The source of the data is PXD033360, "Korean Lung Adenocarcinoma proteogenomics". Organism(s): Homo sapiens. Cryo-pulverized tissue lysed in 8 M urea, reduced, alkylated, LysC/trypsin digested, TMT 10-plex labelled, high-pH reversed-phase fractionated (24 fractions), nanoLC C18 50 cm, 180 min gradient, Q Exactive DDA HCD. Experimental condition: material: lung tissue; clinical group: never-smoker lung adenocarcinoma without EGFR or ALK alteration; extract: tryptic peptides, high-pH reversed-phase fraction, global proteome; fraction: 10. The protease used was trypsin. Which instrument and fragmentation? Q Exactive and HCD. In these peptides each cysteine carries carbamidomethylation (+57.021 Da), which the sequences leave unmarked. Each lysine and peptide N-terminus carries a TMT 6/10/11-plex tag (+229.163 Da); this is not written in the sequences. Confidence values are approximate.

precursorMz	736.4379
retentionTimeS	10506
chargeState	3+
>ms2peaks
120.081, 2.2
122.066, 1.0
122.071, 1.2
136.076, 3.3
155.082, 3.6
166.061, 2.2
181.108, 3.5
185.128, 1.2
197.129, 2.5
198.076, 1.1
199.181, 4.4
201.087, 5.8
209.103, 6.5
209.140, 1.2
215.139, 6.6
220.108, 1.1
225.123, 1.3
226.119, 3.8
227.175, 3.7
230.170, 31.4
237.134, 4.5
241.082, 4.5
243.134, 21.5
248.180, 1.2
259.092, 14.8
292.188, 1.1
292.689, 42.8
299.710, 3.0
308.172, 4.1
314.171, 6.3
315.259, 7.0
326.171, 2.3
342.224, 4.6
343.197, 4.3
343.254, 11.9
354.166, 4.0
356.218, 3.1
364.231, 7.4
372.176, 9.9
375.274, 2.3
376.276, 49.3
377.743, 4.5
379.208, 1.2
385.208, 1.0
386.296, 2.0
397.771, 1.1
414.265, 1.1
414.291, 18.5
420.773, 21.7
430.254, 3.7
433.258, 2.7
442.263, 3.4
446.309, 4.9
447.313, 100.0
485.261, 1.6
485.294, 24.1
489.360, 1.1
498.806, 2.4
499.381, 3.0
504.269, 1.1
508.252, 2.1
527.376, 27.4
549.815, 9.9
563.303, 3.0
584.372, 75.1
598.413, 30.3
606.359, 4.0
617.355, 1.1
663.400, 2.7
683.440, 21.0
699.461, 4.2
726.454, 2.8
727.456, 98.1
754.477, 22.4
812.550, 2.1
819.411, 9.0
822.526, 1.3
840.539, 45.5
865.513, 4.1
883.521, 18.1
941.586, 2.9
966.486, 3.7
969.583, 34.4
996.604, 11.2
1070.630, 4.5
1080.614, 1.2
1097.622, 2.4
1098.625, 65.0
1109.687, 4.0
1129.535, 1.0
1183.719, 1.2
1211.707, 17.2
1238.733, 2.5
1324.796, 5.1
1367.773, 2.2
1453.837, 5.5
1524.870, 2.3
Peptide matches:
- LALAELEELLEAVHAK: 0.99
Precursor mass error: -2.7 ppm
Share of listed intensity explained: 86%
Backbone bonds with an ion: 15 of 15
Protein match: KICSTOR complex protein SZT2 (SZT2, Q5T011)
Annotated peaks: {"181.108": "internal HA-CO", "185.128": "internal AL", "199.181": "internal LL-CO", "201.087": "internal AE", "209.103": "internal HA", "209.140": "internal VH-CO", "215.139": "internal EL-CO", "225.123": "internal EL-H2O", "227.175": "internal LL", "230.170": "cleaved tag", "237.134": "internal VH", "241.082": "internal EE-H2O", "243.134": "internal EL", "259.092": "internal EE", "292.689": "y3^2", "308.172": "internal AVH", "314.171": "internal LAE", "315.259": "a1", "342.224": "y4^2", "343.254": "b1", "354.166": "internal ELE-H2O", "356.218": "internal ELL", "372.176": "internal ELE", "376.276": "y1", "377.743": "y5^2", "379.208": "internal AVHA", "385.208": "internal ALAE", "386.296": "a2", "414.291": "b2", "433.258": "y6-H2O^2", "442.263": "y6^2", "447.313": "y2", "485.261": "internal LEEL", "498.806": "y7^2", "499.381": "a3", "527.376": "b3", "584.372": "y3", "598.413": "b4", "683.440": "y4", "699.461": "a5", "727.456": "b5", "754.477": "y5", "812.550": "a6", "822.526": "b6-H2O", "840.539": "b6", "865.513": "y6-H2O", "883.521": "y6", "941.586": "a7", "969.583": "b7", "996.604": "y7", "1070.630": "a8", "1080.614": "b8-H2O", "1098.625": "b8", "1109.687": "y8", "1183.719": "a9", "1211.707": "b9", "1238.733": "y9", "1324.796": "b10", "1367.773": "y10", "1453.837": "b11", "1524.870": "b12"}